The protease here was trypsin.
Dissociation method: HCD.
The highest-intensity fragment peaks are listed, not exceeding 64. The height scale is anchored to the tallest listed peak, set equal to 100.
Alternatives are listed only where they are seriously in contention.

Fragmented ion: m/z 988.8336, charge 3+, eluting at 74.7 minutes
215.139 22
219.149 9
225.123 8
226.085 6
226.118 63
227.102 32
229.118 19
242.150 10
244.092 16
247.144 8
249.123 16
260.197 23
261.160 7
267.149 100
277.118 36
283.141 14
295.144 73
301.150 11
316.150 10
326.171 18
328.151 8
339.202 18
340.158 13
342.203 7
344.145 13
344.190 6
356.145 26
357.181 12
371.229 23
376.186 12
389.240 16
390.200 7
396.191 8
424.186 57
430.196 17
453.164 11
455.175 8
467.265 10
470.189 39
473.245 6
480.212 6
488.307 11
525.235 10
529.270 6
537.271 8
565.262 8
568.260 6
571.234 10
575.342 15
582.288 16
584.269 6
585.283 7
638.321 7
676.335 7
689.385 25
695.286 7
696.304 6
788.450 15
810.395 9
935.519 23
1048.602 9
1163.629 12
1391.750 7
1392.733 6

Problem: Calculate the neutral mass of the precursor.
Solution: 2963.479 Da, calculated as (m/z − 1.00728) × 3.

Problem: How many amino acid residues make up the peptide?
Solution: The peptide has 25 residues.

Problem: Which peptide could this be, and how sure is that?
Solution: FFEITPEENPQLQDLDIFVNSVEIK 99%

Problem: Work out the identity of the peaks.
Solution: 267.149 -> a2; 295.144 -> b2; 226.118 -> PQ internal; 424.186 -> b3; 470.189 -> PEEN internal; 277.118 -> FE internal; 227.102 -> PE internal; 356.145 -> PEE internal; 689.385 -> y6; 935.519 -> y8; 371.229 -> y3-H2O; 260.197 -> y2; 215.139 -> IT internal; 229.118 -> DL internal; 339.202 -> PQL internal; 430.196 -> NSVE internal; 249.123 -> FE-CO internal; 389.240 -> y3; 244.092 -> EN internal; 582.288 -> PQLQD internal; 788.450 -> y7; 575.342 -> y5; 283.141 -> VNS-H2O internal; 344.145 -> DLD internal; 1163.629 -> y10; 376.186 -> DIF internal; 301.150 -> VNS internal; 488.307 -> y4; 242.150 -> QL internal; 316.150 -> SVE internal; 1048.602 -> y9; 219.149 -> FV-CO internal; 396.191 -> a3; 537.271 -> b4; 247.144 -> FV internal; 328.151 -> TPE internal; 390.200 -> FEI internal; 1391.750 -> y12; 638.321 -> b5; 261.160 -> IF internal; 342.203 -> LDI internal

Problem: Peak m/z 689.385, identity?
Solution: m/z 689.385 is due to y6, that is, the last 6 residues (NSVEIK), charge 1+.

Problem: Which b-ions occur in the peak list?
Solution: b2, b3, b4 and b5.

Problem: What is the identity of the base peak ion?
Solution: The signal at m/z 267.149 is annotated a2: the first 2 residues (FF), charge 1+, minus CO.

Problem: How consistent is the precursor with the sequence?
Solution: Theory gives m/z 988.8341; the error is then -0.5 ppm.